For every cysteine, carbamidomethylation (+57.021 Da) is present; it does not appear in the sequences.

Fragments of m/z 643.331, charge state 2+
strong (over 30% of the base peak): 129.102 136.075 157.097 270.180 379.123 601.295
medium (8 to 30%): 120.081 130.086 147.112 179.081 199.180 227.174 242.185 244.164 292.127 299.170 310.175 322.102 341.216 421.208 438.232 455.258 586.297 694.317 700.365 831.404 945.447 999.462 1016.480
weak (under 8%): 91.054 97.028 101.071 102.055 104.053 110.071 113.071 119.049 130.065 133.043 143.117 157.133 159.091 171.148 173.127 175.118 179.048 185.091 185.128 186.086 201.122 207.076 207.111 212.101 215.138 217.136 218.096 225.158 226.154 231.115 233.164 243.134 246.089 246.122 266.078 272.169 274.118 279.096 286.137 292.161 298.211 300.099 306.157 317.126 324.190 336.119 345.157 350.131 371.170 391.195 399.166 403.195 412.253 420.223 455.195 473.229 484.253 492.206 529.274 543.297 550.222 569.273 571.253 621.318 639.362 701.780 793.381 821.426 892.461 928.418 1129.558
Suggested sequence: (carb)-LLANMVYQYK (99%)
Calculated mass: 1284.6536 Da
Intensity explained: 68%
Precursor neutral mass: 1284.647 Da
Assigned peaks:
147.11: y1
310.18: y2
438.23: y3
601.30: y4
700.37: y5
831.40: y6
945.45: y7
473.23: y7++
1016.48: y8
1129.56: y9
157.10: b1
270.18: b2
341.22: b3
455.26: b4
586.30: b5
130.09: y1-NH3
420.22: y3-H2O
421.21: y3-NH3
928.42: y7-NH3
999.46: y8-NH3
569.27: b5-NH3
129.10: a1
242.19: a2
157.13: internal-LA-CO
185.13: internal-LA
186.09: internal-AN
218.10: internal-NM-CO
231.12: internal-MV
246.09: internal-NM
292.13: internal-YQ
299.17: internal-LAN
317.13: internal-ANM
345.16: internal-NMV
391.20: internal-VYQ
101.07: immonium Q
104.05: immonium M
136.08: immonium Y

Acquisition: Sample: Homo sapiens. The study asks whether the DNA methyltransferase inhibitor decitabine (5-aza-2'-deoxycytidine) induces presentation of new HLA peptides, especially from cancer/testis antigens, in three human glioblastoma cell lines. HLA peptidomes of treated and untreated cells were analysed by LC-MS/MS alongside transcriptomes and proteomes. Sample conditions: material: glioblastoma cell line cells. Fragmentation = HCD.